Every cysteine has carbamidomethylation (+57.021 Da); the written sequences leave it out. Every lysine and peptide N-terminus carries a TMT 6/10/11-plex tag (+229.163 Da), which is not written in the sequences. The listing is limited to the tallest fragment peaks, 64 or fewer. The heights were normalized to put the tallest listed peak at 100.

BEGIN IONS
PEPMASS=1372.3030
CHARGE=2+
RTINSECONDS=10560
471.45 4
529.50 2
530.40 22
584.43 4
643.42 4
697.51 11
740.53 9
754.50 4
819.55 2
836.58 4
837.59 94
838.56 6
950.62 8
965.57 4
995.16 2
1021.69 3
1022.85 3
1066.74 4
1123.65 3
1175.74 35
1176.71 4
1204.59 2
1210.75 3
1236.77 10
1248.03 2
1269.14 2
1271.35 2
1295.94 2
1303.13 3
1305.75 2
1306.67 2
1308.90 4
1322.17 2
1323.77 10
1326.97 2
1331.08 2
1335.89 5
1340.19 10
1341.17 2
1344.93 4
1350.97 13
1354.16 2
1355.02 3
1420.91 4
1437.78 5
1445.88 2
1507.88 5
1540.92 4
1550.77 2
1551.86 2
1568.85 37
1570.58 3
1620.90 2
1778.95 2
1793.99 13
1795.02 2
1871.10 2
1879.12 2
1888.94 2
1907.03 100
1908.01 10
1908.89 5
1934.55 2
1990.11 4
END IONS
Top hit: QILLGPNTGLSGGMPGALPPLPGK - very high
Explained intensity: 82% | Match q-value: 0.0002 | Order taken from the database: Q1-I2, P6-N7, P15-G16, P22-K24
Annotated peaks: 471.45 = b2+; 530.40 = y3+; 584.43 = b3+; 643.42 = y4+; 697.51 = b4+; 740.53 = y5+; 754.50 = b5+; 819.55 = y6-H2O+; 837.59 = y6+; 838.56 = y6+ iso1; 950.62 = y7+; 965.57 = b7+; 1021.69 = y8+; 1066.74 = b8+; 1123.65 = b9+; 1175.74 = y10+; 1176.71 = y10+ iso1; 1236.77 = b10+; 1295.94 = a11+; 1305.75 = b11-H2O+; 1323.77 = b11+; 1437.78 = b13+; 1507.88 = y14+; 1540.92 = a14+; 1550.77 = b14-H2O+; 1568.85 = b14+; 1620.90 = y15+; 1793.99 = b17+; 1795.02 = b17+ iso1; 1879.12 = a18+; 1888.94 = b18-H2O+; 1907.03 = b18+; 1908.01 = b18+ iso1; 1990.11 = y19+

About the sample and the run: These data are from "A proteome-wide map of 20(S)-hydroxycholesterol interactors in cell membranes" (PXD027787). The biological source of the sample is Mus musculus. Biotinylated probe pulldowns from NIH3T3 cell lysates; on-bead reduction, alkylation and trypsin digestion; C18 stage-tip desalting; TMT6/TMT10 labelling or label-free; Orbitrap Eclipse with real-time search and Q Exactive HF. Experimental condition: strain: NIH3T3; material: cell lysate; extract: biotinylated 20(S)-hydroxycholesterol probe pulldown; method: TMT6plex labelling, real-time search. The digesting enzyme was trypsin. The peptide ions were fragmented by CID. Low-resolution MS/MS; allow 0.5 m/z on fragment masses.